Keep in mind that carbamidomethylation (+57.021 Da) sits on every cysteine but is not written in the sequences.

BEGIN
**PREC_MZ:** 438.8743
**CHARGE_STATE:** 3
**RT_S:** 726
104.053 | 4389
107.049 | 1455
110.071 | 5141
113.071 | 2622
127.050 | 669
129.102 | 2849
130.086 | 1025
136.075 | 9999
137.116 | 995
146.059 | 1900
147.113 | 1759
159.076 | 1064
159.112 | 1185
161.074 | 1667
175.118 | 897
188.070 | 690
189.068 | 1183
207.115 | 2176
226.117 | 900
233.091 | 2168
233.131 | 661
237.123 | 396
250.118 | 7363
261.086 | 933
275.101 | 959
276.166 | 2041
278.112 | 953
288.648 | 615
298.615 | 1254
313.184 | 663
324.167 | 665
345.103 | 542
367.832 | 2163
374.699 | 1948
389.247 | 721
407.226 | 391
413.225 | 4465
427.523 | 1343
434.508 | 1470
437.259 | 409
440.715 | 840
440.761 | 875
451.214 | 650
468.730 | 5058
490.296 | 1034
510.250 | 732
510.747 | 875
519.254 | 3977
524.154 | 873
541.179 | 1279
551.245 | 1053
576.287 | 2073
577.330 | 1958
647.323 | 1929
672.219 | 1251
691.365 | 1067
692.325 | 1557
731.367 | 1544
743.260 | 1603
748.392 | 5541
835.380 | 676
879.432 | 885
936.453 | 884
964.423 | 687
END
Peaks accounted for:
147.113,y1+ +K
389.247,y3+ +NK
490.296,y4+ +T
577.330,y5+ +S
691.365,y6+ +N
748.392,y7+ +G
374.699,y7++
879.432,y8+ +M
936.453,y9+ +G
468.730,y9++
519.254,y10++ +T
278.112,b2+ +NY
129.102,y1-H2O+
130.086,y1-NH3+
731.367,y7-NH3+
510.250,y10-H2O++
261.086,b2-NH3+
250.118,a2+
159.076,int(TG)
161.074,int(GM-CO)
189.068,int(GM)
104.053,immonium M
136.075,immonium Y
Ranked matches:
  NYTGMGNSTNKK [near certain, 99%]
PTMs: none
Molecular formula: C53H87N17O20S
Monoisotopic mass: 1313.6034 Da
Bonds covered: 9 of 11
Source protein: ATP-dependent RNA helicase A (DHX9, Q08211)
Position in protein: 44-55
Species: Homo sapiens
Measured neutral mass: 1313.601 Da
Order not shown by the fragments: N1-Y2, N10-K11

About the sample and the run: Taxonomy: Homo sapiens. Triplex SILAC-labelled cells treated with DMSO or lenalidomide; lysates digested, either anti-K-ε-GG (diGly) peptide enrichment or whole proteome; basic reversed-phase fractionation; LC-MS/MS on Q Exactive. Method used for fragmentation: HCD.